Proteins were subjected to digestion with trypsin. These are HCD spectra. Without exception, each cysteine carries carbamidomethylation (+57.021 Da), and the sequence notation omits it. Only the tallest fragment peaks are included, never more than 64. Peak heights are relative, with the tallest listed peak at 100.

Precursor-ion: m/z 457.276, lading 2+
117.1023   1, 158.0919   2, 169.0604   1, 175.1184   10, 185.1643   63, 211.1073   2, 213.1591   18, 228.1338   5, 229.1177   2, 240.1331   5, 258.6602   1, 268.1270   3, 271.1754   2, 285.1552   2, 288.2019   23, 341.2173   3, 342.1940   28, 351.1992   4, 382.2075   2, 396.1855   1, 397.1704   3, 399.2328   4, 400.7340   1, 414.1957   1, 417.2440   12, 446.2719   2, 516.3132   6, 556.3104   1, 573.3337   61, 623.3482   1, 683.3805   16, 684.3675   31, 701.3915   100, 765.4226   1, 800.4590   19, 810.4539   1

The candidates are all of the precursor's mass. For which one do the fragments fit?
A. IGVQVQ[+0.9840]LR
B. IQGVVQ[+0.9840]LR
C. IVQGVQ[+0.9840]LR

Option C.

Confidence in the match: 99%
Peak labels: 701.39: y6, 185.16: a2, 573.33: y5, 684.37: y6-NH3, 288.20: y2, 800.46: y7, 213.16: b2, 417.24: y3, 175.12: y1, 516.31: y4, 228.13: VQ internal, 399.23: y3-H2O, 351.20: y6^2+, 341.22: b3, 158.09: y1-NH3, 271.18: y2-NH3, 285.16: VQG internal, 229.12: VQ[+0.9840] internal, 400.73: y7^2+, 258.66: y4^2+, 414.20: QGVQ[+0.9840] internal, 556.31: y5-NH3